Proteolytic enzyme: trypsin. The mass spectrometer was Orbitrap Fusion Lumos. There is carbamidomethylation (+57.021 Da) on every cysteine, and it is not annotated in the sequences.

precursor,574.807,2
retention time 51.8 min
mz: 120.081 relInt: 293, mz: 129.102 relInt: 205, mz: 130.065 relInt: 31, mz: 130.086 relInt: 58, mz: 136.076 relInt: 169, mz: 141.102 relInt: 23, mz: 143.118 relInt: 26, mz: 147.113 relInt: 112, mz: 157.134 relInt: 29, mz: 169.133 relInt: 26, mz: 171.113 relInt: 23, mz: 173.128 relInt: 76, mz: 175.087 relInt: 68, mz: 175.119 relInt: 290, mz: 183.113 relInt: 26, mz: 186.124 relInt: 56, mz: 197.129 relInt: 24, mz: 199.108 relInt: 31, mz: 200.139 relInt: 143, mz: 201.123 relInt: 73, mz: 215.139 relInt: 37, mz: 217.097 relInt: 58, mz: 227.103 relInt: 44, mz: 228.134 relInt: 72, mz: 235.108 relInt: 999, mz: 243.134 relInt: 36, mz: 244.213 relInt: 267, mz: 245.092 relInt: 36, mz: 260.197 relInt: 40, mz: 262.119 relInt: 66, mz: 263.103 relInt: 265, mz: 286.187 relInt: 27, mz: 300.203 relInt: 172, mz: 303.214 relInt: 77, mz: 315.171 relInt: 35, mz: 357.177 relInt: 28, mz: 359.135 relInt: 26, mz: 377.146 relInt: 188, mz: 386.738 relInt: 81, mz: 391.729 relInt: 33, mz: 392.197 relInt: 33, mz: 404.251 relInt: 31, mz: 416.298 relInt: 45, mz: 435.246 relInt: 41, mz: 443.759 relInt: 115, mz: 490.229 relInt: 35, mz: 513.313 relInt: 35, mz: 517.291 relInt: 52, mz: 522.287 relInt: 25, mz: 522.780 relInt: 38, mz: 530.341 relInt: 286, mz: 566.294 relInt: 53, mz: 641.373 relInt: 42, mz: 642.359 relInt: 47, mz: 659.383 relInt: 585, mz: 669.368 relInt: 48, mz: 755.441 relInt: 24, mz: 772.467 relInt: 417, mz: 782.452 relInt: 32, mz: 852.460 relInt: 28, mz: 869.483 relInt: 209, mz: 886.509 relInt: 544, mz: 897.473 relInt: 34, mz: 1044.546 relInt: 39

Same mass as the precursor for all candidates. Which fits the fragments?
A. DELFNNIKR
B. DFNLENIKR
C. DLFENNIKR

The answer is B.

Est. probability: 99%
Fragment annotation:
175.119  y1
303.214  y2
416.298  y3
530.341  y4
659.383  y5
772.467  y6
386.738  y6(2+)
886.509  y7
443.759  y7(2+)
517.291  y8(2+)
263.103  b2
377.146  b3
490.229  b4
286.187  y2-17
513.313  y4-17
641.373  y5-18
642.359  y5-17
755.441  y6-17
869.483  y7-17
435.246  y7-17(2+)
245.092  b2-18
359.135  b3-18
235.108  a2
566.294  precursor-17(2+)
200.139  int. NL-28
215.139  int. LE-28
228.134  int. NL
243.134  int. LE
262.119  int. FN
357.177  int. NLE
120.081  immonium F